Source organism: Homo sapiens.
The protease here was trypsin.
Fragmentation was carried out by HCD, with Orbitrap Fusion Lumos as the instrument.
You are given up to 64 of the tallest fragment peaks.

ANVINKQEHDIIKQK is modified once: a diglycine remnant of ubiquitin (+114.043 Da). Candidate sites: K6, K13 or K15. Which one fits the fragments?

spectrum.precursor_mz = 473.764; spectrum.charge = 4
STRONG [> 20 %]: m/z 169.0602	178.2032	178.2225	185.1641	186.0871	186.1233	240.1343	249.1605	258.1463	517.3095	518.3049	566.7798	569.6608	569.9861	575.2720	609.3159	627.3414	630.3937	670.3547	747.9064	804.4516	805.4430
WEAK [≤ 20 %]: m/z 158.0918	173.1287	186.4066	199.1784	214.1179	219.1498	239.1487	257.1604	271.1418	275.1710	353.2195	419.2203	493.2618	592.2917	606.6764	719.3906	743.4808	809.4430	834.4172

So it is K13: ANVINKQEHDIIK(+114.04)QK. When tested against y2 at 275.1710 and b13 2+ at 809.4430, the placement at K13 holds and the placement at K15 does not. What is seen for y3 at 517.3095, y4 at 630.3937 and y5 at 743.4808 fits K13 and does not fit K6.

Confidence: 99%
Matched peaks: a2 = 158.0918; b2-NH3 = 169.0602; b2 = 186.0871; a3 = 257.1604; y2-NH3 = 258.1463; y2 = 275.1710; y3 = 517.3095; b10-NH3 2+ = 566.7798; y13 3+ = 569.6608; y4 = 630.3937; y5 = 743.4808; y11 2+ = 747.9064; y12 2+ = 804.4516; b13 2+ = 809.4430